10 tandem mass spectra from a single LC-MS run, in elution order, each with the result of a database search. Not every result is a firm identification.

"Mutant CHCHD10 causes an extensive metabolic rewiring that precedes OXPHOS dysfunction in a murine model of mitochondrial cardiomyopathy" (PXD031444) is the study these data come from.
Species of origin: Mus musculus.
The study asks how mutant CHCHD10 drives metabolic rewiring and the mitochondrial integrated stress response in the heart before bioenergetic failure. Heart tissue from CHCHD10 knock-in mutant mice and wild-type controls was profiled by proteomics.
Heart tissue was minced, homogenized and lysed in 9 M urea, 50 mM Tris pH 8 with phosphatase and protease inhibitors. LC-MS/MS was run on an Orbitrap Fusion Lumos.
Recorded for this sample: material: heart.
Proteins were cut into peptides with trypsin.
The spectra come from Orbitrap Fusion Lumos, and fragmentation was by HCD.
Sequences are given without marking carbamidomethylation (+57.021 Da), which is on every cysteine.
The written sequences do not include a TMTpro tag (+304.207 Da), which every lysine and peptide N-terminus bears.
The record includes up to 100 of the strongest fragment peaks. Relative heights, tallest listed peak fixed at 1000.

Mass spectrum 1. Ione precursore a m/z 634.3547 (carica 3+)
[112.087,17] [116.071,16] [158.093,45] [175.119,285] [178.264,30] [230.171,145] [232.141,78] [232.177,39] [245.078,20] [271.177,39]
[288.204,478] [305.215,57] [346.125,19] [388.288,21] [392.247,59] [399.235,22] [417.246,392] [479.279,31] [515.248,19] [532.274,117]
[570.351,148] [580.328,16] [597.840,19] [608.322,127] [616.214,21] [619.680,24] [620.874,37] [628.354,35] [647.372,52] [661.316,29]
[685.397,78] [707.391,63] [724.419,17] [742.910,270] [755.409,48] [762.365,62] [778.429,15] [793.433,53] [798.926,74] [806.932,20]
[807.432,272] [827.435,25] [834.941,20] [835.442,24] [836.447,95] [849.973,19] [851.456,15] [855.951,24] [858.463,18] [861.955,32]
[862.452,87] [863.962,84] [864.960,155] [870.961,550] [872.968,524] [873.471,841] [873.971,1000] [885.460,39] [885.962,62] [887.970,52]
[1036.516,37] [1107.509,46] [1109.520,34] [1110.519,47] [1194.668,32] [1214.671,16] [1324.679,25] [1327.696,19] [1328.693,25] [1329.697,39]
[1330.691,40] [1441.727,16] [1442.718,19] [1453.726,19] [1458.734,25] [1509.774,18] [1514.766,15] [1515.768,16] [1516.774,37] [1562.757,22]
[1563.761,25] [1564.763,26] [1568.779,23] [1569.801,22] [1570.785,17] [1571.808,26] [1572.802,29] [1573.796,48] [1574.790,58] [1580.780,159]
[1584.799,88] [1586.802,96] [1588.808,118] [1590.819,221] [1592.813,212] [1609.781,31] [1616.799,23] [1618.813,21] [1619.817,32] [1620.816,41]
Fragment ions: nothing assigned
Matches: no confident match

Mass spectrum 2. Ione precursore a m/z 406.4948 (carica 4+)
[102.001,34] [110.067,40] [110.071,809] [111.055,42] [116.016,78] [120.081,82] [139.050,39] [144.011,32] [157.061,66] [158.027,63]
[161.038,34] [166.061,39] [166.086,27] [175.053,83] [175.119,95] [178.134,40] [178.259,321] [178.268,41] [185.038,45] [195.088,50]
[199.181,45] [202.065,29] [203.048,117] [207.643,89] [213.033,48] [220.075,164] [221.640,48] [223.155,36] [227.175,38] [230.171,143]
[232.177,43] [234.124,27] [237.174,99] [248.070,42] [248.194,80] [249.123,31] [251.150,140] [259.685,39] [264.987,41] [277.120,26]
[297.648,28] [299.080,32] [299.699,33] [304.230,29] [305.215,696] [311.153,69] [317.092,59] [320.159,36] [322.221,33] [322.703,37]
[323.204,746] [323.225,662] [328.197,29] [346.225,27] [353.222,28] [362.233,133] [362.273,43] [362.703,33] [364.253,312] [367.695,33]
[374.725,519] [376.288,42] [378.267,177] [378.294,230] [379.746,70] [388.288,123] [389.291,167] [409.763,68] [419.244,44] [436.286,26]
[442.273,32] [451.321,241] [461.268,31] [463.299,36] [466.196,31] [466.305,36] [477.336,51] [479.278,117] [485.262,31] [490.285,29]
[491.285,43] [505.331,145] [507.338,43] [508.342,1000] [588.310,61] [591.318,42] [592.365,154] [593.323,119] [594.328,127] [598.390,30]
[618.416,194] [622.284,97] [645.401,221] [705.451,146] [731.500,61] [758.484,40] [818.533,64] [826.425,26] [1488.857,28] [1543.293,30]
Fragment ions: y1 +K at 451.321, y2 +G at 508.342, y3 +H at 645.401, y3 2+ at 323.204, y4 +L at 758.484, y4 2+ at 379.746, y5 2+ +L at 436.286, H immonium at 110.071, intact tag at 305.215
Matches:
1) CSSILLHGK: 0.75

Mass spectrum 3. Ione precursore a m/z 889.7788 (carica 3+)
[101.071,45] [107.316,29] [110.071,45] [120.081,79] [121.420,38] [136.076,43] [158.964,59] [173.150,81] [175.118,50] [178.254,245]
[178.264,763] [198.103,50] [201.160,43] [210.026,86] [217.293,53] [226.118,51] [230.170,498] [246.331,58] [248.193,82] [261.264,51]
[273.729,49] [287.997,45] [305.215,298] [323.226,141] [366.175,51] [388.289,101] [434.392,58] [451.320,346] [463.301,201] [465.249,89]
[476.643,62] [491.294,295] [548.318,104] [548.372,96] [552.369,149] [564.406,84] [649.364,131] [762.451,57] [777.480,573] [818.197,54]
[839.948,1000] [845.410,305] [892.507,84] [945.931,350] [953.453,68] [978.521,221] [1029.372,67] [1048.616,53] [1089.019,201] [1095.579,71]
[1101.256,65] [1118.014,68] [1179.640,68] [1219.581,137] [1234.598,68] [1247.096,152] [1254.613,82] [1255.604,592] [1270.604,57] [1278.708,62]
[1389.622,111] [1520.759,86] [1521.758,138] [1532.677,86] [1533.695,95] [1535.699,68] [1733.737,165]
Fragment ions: nothing assigned
Matches: unknown

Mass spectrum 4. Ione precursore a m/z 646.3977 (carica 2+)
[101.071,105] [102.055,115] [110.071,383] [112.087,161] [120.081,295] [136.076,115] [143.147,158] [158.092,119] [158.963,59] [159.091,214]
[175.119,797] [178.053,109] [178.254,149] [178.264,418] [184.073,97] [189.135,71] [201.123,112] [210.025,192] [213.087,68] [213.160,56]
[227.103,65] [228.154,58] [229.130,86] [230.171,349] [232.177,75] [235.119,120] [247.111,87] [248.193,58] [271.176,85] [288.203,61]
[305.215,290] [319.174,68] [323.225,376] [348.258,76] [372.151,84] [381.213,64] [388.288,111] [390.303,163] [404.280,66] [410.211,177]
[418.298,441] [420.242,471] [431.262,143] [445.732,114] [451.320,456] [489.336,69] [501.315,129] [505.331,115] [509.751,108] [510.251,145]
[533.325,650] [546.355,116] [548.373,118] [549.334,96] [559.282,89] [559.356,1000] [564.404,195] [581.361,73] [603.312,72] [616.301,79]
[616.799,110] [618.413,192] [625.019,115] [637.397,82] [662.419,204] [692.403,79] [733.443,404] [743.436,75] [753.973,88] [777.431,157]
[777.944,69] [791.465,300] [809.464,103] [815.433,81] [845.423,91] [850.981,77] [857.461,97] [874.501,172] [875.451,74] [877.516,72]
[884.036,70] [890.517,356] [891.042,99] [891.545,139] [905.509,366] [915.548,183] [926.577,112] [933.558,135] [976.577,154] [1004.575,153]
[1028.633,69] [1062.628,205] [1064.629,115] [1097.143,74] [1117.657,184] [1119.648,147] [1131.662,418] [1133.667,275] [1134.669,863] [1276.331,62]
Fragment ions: y1 +R at 175.119, y5 at 559.356, y8 +SLD at 874.501, b1 +I at 418.298, b2 +S at 505.331, b3 +L at 618.413, b4 +D at 733.443, b6 +LS at 933.558, y1-NH3 at 158.092, y2-NH3 at 229.130, y5-H2O 2+ at 271.176, b6-H2O at 915.548, b7-H2O at 1028.633, a1 at 390.303, precursor-H2O 2+ at 637.397, R-NH3 immonium at 112.087, intact tag at 305.215
Matches:
1) ISLDLSLAR: 0.70

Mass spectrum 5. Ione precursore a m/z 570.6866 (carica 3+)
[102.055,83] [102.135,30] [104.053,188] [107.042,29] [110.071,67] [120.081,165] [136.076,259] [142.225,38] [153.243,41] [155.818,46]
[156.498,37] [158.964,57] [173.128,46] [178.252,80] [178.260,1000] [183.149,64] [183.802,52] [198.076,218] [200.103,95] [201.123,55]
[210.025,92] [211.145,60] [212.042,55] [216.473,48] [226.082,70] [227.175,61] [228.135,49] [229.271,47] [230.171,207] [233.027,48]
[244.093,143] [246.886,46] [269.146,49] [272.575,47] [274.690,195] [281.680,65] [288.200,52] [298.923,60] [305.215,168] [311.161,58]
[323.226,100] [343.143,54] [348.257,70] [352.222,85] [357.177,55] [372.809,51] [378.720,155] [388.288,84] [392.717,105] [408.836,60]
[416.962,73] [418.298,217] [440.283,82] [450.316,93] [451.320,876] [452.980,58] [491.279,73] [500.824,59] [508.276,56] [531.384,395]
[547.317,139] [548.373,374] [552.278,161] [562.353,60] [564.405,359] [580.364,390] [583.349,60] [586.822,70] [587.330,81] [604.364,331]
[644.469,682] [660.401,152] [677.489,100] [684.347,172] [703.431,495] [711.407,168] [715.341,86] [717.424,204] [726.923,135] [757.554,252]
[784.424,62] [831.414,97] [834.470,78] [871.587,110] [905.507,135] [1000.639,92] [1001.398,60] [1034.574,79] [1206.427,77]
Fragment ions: y1 +K at 451.320, y2 +L at 564.405, y3 +I at 677.489, b2 +DA at 491.279, b3 +L at 604.364, b4 +V at 703.431, b5 +M at 834.470, b6 +A at 905.507, M immonium at 104.053, intact tag at 305.215
Matches:
1) DALVMAQILK: 0.95
Intensity explained: 23%; Order not fixed by the main ion series: D1-A2

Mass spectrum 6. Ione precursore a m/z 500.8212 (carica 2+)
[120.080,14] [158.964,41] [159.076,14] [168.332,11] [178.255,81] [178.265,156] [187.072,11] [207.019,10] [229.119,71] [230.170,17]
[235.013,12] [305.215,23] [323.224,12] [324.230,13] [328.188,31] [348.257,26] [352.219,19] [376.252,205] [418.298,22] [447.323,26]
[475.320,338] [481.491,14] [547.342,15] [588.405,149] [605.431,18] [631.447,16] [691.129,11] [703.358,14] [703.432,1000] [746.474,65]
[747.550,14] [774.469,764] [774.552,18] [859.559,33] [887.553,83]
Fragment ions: nothing assigned
Matches: unassigned

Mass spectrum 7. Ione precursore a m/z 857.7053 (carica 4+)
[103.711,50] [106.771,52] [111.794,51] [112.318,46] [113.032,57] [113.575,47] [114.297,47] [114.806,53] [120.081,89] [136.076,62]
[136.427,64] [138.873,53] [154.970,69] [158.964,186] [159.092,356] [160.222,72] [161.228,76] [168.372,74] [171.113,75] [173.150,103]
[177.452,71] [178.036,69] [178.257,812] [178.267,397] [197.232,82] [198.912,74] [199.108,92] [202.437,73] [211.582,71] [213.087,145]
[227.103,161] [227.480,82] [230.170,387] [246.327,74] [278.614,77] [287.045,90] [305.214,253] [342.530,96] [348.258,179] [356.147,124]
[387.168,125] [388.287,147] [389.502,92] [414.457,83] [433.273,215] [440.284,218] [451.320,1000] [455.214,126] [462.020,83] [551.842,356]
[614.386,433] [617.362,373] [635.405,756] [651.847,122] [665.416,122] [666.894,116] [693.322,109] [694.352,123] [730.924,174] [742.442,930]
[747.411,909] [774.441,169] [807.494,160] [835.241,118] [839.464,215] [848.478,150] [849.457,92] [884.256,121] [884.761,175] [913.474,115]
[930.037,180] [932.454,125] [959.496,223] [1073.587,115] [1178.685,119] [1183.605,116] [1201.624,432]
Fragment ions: nothing assigned
Matches: not identified

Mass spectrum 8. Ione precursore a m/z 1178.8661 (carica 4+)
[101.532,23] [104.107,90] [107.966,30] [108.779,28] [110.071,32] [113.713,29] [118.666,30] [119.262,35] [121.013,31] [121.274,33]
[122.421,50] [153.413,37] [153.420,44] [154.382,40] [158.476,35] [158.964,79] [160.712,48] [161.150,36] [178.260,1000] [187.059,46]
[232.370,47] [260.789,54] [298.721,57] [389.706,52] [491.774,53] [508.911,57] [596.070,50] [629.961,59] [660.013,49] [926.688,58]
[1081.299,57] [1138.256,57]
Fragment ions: nothing assigned
Matches: unidentified

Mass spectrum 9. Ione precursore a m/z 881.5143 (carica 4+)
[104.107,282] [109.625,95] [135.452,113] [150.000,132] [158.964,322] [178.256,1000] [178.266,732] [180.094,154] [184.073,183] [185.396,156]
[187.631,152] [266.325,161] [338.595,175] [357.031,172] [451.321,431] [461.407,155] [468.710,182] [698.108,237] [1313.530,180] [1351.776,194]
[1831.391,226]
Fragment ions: nothing assigned
Matches: no peptide assigned

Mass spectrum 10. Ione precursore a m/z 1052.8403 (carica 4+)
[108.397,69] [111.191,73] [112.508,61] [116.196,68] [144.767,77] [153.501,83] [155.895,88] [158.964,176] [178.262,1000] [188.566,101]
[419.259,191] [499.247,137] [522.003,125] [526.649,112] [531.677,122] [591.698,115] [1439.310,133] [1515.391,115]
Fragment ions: nothing assigned
Matches: unassigned